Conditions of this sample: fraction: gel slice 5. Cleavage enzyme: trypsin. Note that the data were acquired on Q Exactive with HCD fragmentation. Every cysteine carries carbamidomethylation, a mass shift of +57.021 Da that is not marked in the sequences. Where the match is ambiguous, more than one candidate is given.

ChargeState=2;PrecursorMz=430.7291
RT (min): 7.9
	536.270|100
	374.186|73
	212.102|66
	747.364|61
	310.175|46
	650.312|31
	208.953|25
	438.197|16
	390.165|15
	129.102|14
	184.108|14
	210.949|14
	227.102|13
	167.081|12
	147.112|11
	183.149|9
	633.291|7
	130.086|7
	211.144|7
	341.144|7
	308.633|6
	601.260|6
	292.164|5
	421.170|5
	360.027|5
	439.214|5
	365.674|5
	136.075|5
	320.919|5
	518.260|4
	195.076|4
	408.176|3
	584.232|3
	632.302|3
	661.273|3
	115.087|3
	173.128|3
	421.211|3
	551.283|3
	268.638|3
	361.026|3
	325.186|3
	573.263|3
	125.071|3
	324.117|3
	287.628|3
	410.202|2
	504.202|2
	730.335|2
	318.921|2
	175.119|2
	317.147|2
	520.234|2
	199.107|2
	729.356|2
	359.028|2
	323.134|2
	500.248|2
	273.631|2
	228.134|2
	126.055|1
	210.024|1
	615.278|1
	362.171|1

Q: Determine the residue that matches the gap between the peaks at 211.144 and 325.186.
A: Difference 114.042, in line with asparagine (N) (residue mass 114.043).

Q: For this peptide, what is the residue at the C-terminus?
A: That is lysine (K).

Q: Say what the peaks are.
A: y1 +K (147.11); y2 +Y (310.18); y3 +E (439.21); y4 +P (536.27); y4²⁺ (268.64); y5 +N (650.31); y6 +P (747.36); y6²⁺ (374.19); b2 +IP (211.14); b3 +N (325.19); b5 +PE (551.28); y1-H2O (129.10); y1-NH3 (130.09); y2-H2O (292.16); y3-H2O (421.21); y4-H2O (518.26); y5-H2O (632.30); y5-NH3 (633.29); y5-NH3²⁺ (317.15); y6-H2O (729.36); y6-NH3 (730.34); y6-NH3²⁺ (365.67); a2 (183.15); PN-CO internal (184.11); PE-CO internal (199.11); PN internal (212.10); PE internal (227.10); NPE-H2O internal (323.13); NPE internal (341.14); PEY internal (390.17); PNPE internal (438.20); PNPEY internal (601.26); Y immonium (136.08)

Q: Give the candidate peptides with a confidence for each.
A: IPNPEYK
P(correct): 0.99